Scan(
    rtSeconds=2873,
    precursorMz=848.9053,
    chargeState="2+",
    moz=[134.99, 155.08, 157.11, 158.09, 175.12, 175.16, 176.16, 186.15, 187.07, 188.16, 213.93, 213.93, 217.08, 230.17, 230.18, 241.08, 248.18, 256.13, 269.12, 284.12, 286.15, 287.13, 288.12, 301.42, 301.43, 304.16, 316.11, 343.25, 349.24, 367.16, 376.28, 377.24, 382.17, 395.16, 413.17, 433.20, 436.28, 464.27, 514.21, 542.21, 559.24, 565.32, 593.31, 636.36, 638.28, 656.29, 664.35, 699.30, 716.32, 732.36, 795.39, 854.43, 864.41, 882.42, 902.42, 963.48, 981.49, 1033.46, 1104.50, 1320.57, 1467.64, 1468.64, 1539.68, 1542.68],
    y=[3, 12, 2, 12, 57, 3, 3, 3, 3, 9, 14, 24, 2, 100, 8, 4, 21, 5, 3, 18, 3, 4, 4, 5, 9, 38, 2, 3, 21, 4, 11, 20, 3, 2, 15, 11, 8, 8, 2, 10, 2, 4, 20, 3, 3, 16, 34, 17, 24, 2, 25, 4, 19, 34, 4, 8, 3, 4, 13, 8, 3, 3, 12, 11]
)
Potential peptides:
1) [TMT6plex]-FSEAMSVPGEEER	99%
Mods: a TMT 6/10/11-plex tag on the N-terminus
Elemental formula: C69[13C]4H114N17[15N]O26S
Calculated mass: 1695.7977 Da
Precursor mass error: -1.0 ppm
Share of listed intensity explained: 75%
Bonds covered: 10 of 12
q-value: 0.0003
From protein: Rho GTPase-activating protein 33 (Arhgap33, Q80YF9)
Residues: 433-445
Order not shown by the fragments: P8-E10
Peak identities: int PG at 155.08; y1-18 at 157.11; y1-17 at 158.09; y1 at 175.12; int GE at 187.07; int SE at 217.08; cleaved tag at 230.17; int PGE at 284.12; y2-18 at 286.15; y2-17 at 287.13; int SEA at 288.12; y2 at 304.16; int GEE at 316.11; a1 at 349.24; b1 at 377.24; int PGEE at 413.17; y3 at 433.20; a2 at 436.28; b2 at 464.27; int PGEEE at 542.21; a3 at 565.32; b3 at 593.31; a4 at 636.36; b4 at 664.35; y6-17 at 699.30; y6 at 716.32; b5 at 795.39; a6 at 854.43; b6-18 at 864.41; b6 at 882.42; y8 at 902.42; b7-18 at 963.48; b7 at 981.49; y9 at 1033.46; y10 at 1104.50; y12 at 1320.57

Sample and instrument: This one is from Mus musculus. Conditions of this sample: run type: fraction series; material: hippocampus; time: 12 months of age; extract: RIPA-insoluble fraction (8 M urea, 2% SDS); tmt mix: wild type and N40K transgenic; fraction: 34. For digestion, trypsin was used. Peptides were fragmented with HCD and the spectra were recorded on Q Exactive HF.